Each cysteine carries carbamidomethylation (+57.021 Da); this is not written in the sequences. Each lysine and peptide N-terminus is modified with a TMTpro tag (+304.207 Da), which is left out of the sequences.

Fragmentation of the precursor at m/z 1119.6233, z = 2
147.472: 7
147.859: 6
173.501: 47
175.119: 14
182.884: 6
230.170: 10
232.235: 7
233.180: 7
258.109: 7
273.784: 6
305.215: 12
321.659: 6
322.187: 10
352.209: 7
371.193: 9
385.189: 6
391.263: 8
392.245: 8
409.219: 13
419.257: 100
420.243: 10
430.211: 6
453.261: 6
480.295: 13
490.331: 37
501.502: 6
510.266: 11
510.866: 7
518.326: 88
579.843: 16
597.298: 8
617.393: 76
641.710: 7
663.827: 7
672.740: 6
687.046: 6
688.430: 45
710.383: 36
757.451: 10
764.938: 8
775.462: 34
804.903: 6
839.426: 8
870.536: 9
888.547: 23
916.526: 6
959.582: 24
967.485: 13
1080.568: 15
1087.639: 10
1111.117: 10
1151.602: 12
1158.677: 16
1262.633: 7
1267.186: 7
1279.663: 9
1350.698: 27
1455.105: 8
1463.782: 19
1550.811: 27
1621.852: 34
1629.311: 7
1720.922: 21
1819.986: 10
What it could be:
- NVVASLAQALQELSTSFR - 99%
Mods: only the fixed ones
Molecular formula: C92[13C]7H165N25[15N]2O31
Theoretical neutral mass: 2237.2340 Da
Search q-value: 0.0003
Stretches of unproven order: none
Annotated peaks:
147.472: 7 [n/a]
147.859: 6 [n/a]
173.501: 47 [n/a]
175.119: 14 [y1]
182.884: 6 [n/a]
230.170: 10 [n/a]
232.235: 7 [n/a]
233.180: 7 [n/a]
258.109: 7 [int(QE)]
273.784: 6 [n/a]
305.215: 12 [whole tag]
321.659: 6 [n/a]
322.187: 10 [y2]
352.209: 7 [n/a]
371.193: 9 [int(LQE)]
385.189: 6 [n/a]
391.263: 8 [a1]
392.245: 8 [n/a]
409.219: 13 [y3]
419.257: 100 [b1]
420.243: 10 [n/a]
430.211: 6 [n/a]
453.261: 6 [n/a]
480.295: 13 [n/a]
490.331: 37 [a2]
501.502: 6 [n/a]
510.266: 11 [y4]
510.866: 7 [n/a]
518.326: 88 [b2]
579.843: 16 [n/a]
597.298: 8 [y5]
617.393: 76 [b3]
641.710: 7 [n/a]
663.827: 7 [n/a]
672.740: 6 [n/a]
687.046: 6 [n/a]
688.430: 45 [b4]
710.383: 36 [y6]
757.451: 10 [b5-18]
764.938: 8 [n/a]
775.462: 34 [b5]
804.903: 6 [n/a]
839.426: 8 [y7]
870.536: 9 [b6-18]
888.547: 23 [b6]
916.526: 6 [n/a]
959.582: 24 [b7]
967.485: 13 [y8]
1080.568: 15 [y9]
1087.639: 10 [b8]
1111.117: 10 [precursor-17^2+]
1151.602: 12 [y10]
1158.677: 16 [b9]
1262.633: 7 [y11-17]
1267.186: 7 [n/a]
1279.663: 9 [y11]
1350.698: 27 [y12]
1455.105: 8 [n/a]
1463.782: 19 [y13]
1550.811: 27 [y14]
1621.852: 34 [y15]
1629.311: 7 [n/a]
1720.922: 21 [y16]
1819.986: 10 [y17]

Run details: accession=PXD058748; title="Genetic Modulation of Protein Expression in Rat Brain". The origin of the sample is Rattus norvegicus. Recorded for this sample: material: whole brain. The proteins underwent trypsin digestion. These are HCD spectra acquired on Orbitrap Fusion.